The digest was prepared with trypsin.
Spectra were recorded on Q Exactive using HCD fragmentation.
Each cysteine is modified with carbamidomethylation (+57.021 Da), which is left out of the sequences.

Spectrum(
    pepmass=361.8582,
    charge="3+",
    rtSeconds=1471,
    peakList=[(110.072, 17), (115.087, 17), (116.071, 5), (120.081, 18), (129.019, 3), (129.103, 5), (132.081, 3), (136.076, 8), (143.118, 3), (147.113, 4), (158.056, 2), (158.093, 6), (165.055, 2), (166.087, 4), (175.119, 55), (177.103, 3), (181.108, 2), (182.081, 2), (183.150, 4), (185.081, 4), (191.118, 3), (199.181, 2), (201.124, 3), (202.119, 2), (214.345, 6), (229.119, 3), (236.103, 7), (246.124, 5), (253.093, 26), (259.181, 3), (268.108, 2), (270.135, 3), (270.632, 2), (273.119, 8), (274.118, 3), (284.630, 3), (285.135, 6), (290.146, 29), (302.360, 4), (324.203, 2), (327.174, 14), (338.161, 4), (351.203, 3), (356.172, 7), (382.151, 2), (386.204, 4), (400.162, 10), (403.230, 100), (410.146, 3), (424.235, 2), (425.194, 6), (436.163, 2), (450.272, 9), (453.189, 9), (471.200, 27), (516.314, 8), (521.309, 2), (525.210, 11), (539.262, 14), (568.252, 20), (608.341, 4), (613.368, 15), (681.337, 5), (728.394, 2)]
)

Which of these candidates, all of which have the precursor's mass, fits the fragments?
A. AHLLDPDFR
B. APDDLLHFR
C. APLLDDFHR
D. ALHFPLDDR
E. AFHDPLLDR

Choice E, AFHDPLLDR. b and y ions matched to peaks: 1 for A, 1 for B, 1 for C, 2 for D and 13 for E.

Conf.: confident, 99%
Peaks accounted for: 110.072: Imm-H, 120.081: Imm-F, 158.093: y1-NH3, 175.119: y1, 191.118: a2, 201.124: internal LD-CO, 202.119: y3^2+, 229.119: internal LD, 236.103: b4^2+, 253.093: internal HD, 273.119: y2-NH3, 284.630: b5^2+, 285.135: internal FH, 290.146: y2, 338.161: b3-H2O, 356.172: b3, 386.204: y3-NH3, 400.162: internal FHD, 403.230: y3, 453.189: b4-H2O, 471.200: b4, 516.314: y4, 568.252: b5, 613.368: y5, 681.337: b6, 728.394: y6